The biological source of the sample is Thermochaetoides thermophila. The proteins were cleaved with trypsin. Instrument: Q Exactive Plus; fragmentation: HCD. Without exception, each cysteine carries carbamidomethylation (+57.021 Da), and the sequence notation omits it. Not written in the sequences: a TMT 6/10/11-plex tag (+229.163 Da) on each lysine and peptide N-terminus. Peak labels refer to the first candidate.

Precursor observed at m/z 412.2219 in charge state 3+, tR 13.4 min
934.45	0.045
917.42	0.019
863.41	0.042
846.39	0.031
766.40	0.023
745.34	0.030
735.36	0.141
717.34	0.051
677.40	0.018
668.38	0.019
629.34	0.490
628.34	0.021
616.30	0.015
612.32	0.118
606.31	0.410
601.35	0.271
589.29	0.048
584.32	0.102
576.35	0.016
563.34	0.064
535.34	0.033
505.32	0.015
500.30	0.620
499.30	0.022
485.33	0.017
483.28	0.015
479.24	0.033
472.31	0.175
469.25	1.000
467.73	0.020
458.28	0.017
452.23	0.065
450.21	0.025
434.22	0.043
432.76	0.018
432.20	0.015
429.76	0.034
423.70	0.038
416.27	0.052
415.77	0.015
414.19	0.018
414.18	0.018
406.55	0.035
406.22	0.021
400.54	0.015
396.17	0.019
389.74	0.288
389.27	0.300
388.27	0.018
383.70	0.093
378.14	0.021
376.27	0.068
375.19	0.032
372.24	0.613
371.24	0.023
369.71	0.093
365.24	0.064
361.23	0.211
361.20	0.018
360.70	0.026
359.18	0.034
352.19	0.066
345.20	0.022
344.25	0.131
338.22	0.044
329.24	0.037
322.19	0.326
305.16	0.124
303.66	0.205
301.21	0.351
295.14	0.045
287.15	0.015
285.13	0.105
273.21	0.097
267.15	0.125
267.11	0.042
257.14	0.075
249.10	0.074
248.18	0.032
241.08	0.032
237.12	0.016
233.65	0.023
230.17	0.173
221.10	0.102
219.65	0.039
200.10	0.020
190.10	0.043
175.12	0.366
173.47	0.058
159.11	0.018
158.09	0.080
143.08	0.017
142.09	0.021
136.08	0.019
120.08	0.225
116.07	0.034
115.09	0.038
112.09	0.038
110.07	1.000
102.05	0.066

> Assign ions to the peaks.
102.05 immonium E, 110.07 immonium H, 112.09 immonium R-NH3, 120.08 immonium F, 158.09 y1-NH3, 175.12 y1, 200.10 internal AQ, 230.17 intact tag, 249.10 internal EH-H2O, 257.14 internal HF-CO, 267.11 internal EH, 273.21 a1, 285.13 internal HF, 295.14 y4-NH3²⁺, 301.21 b1, 303.66 y4²⁺, 305.16 y2-NH3, 322.19 y2, 344.25 a2, 359.18 y5-H2O²⁺, 372.24 b2, 375.19 b5-NH3²⁺, 383.70 b5²⁺, 396.17 internal EHF-H2O, 406.22 parent-H2O³⁺, 406.55 parent-NH3³⁺, 414.18 internal EHF, 423.70 y6-NH3²⁺, 432.20 internal HFF, 452.23 y3-NH3, 467.73 y7²⁺, 469.25 y3, 472.31 a3, 483.28 b3-NH3, 500.30 b3, 589.29 y4-NH3, 601.35 a4, 606.31 y4, 612.32 b4-NH3, 629.34 b4, 717.34 y5-H2O, 735.36 y5, 766.40 b5, 846.39 y6-NH3, 863.41 y6, 917.42 y7-NH3, 934.45 y7

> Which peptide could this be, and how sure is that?
AAQEHFFR
Estimated confidence: 99%
Alternative assignments: -